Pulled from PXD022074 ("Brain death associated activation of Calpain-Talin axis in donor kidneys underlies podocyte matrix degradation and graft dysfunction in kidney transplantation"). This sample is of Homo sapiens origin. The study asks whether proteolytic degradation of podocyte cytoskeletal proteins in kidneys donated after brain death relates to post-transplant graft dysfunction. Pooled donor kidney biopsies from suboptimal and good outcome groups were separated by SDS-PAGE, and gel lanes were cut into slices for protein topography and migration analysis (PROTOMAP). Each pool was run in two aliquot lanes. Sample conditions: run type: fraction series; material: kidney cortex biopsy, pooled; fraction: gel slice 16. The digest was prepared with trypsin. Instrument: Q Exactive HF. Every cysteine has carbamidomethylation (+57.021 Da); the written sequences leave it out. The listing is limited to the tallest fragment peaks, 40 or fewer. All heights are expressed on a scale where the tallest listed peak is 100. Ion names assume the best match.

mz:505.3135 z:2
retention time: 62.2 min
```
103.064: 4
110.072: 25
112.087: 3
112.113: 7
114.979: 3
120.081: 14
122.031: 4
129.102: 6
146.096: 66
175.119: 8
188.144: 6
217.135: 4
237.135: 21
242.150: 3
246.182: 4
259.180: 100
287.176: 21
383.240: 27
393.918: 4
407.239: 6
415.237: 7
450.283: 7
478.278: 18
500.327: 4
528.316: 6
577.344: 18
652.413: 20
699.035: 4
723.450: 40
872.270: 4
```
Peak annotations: 246.182 [y2]; 383.240 [y3]; 652.413 [y6]; 723.450 [y7]; 287.176 [b2]; 415.237 [b4]; 528.316 [b5]; 129.102 [y1-18]; 112.113 [a1]; 259.180 [a2]; 237.135 [int. VH]; 242.150 [int. AGL]; 407.239 [int. GLVH]; 110.072 [immonium H]; 120.081 [immonium F]
Best hit: [Delta:H(2)C(2)]-LFAGLVHVK
P(correct): 85%
Other contenders: none of these (confidence 15%)
Mods: an acetaldehyde adduct on the N-terminus
Monoisotopic mass: 1008.6120 Da
Precursor error: +0.4 ppm
Intensity explained: 66%
Bond coverage: 6 of 8
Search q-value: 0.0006
Protein: Lambda-crystallin homolog (CRYL1, Q9Y2S2)
Protein positions: 131-139
Residues whose order the peaks leave open: L1-F2, V8-K9